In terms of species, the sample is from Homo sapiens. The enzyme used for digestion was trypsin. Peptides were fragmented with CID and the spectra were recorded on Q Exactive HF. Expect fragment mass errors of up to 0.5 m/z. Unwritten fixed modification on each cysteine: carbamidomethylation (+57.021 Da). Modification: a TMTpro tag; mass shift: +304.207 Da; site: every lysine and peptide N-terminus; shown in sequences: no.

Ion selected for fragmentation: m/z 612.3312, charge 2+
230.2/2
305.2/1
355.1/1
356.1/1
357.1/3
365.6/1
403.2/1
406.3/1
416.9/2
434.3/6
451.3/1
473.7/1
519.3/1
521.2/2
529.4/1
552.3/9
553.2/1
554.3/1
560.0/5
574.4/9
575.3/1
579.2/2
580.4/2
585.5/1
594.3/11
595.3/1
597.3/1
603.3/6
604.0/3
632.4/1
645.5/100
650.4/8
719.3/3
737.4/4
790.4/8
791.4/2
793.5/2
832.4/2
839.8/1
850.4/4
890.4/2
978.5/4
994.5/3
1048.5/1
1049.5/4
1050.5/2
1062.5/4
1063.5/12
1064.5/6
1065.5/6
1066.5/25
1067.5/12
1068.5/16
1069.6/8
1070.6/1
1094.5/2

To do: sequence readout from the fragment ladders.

The precursor ion at m/z 612.3312 carries charge 2+, so its neutral mass is 1222.648 Da.

b ions in order from the N-terminus, measured from a proton (1.007):
b1 434.3: +433.3 = E with the terminal +304.21
b3 650.4: +216.1 = tentatively D + T, or E + S, order unknown
b4 737.4: +87.0 = S
b5 850.4: +113.0 = L/I
b6 978.5: +128.1 = Q
b7 1049.5: +71.0 = A
Going from the last b ion to the whole peptide (MH+ minus water): 156.1 = R

Reading, N- to C-terminus: E{216.1}SLQAR (unresolved stretches are given as masses). Any L could be I.

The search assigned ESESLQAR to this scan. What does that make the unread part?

The gap of 216.1 is SE, calculated 216.075.
Its calculated mass is 1222.648 Da, and the precursor gives 1222.648.

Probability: 99%
Fragment assignments: 434.3 is b1; 574.4 is y5; 575.3 is y5 13C; 603.3 is precursor-H2O++; 650.4 is b3; 719.3 is b4-H2O; 737.4 is b4; 790.4 is y7; 791.4 is y7 13C; 850.4 is b5; 978.5 is b6; 1049.5 is b7; 1050.5 is b7 13C